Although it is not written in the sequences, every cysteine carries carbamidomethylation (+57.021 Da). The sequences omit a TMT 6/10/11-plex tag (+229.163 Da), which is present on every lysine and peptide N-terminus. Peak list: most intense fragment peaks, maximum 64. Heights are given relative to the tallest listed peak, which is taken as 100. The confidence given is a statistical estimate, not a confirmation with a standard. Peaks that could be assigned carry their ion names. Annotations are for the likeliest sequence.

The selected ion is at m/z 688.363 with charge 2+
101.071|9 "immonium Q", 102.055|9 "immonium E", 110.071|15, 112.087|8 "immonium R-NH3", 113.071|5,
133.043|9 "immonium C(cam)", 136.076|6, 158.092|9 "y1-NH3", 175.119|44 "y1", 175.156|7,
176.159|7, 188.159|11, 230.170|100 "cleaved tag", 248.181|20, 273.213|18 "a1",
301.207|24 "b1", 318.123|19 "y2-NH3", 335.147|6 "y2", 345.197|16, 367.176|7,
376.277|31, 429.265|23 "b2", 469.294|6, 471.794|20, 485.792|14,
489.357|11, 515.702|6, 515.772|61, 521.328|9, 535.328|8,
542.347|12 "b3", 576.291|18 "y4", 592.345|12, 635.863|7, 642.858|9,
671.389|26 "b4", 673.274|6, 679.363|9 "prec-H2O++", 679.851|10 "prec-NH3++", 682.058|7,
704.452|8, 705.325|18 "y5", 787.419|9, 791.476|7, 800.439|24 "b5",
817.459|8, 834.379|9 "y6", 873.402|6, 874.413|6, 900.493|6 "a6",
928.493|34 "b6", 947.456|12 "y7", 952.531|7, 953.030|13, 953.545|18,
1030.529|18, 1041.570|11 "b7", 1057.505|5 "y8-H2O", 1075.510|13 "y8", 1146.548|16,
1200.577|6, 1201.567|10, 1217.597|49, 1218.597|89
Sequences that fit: {"AQLEEQLCR": "confident"}
Mods: only the fixed ones
Formula: C54[13C]4H99N16[15N]O19S
Calculated monoisotopic mass: 1374.7128 Da
Share of listed intensity explained: 46%
Bond coverage: 8 of 8
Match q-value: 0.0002
Protein match: KN motif and ankyrin repeat domain-containing protein 4 (KANK4, A0A8V0ZP92)
Location: 377-385
Species: Gallus gallus
Order not fixed by the main ion series: none

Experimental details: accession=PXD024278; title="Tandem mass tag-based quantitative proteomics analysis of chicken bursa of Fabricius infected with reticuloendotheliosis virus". organism=Gallus gallus. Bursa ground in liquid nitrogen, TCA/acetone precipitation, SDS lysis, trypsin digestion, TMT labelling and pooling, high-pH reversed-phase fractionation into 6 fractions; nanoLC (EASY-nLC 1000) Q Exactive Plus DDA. Conditions of this sample: strain: specific-pathogen-free chicken; material: bursa of Fabricius; fraction: 5. Protein digestion was performed with trypsin. Acquisition details: instrument Q Exactive Plus, fragmentation HCD.